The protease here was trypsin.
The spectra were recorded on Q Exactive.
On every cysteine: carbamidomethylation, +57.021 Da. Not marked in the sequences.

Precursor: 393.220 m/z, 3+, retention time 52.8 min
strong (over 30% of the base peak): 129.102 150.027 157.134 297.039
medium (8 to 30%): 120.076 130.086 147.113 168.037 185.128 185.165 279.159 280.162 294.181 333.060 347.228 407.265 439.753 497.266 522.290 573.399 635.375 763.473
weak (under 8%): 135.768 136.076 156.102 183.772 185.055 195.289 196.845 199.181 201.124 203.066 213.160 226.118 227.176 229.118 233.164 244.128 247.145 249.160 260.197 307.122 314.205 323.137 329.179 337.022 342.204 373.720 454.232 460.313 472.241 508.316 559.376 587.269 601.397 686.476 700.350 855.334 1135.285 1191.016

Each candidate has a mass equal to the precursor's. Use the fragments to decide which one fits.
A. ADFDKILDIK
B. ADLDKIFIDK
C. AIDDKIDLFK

It is C, AIDDKIDLFK.

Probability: 99%
Annotated peaks: 129.102 [y1-18]; 130.086 [y1-17]; 147.113 [y1]; 157.134 [a2]; 185.128 [b2]; 294.181 [y2]; 342.204 [int. IDL]; 407.265 [y3]; 439.753 [y7^2+]; 472.241 [int. IDDK]; 497.266 [y8^2+]; 522.290 [y4]; 635.375 [y5]; 763.473 [y6]